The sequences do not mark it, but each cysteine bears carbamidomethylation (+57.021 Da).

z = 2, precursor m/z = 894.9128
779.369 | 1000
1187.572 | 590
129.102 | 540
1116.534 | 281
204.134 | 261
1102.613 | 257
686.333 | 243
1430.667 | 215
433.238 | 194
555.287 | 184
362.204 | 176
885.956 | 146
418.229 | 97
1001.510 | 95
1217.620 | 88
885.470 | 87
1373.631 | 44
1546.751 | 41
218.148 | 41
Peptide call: EGATGWADTTMLHAEAK
Chance of being right: 99%
Close rivals: -
Theoretical neutral mass: 1787.8148 Da; Precursor error: -2.1 ppm; Explained intensity: 46%; Cleavages seen: 8 of 16; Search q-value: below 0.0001; Stretches of unproven order: E1-T4, T9-L12, A14-E15, A16-K17
Fragment ions: 218.148 = y2, 418.229 = y4, 555.287 = y5, 1001.510 = y9, 1116.534 = y10, 1187.572 = y11, 1373.631 = y12, 1430.667 = y13, 129.102 = y1-H2O

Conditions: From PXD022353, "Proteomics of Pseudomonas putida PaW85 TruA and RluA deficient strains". The biological material was derived from Pseudomonas putida KT2440. Recorded for this sample: strain: PaW85 (KT2440 isogenic); material: whole cells; genotype: rluA deletion; medium: M9 glucose + casamino acids; time: mid-log phase. The proteins were cleaved with trypsin. Spectra were acquired on LTQ Orbitrap XL.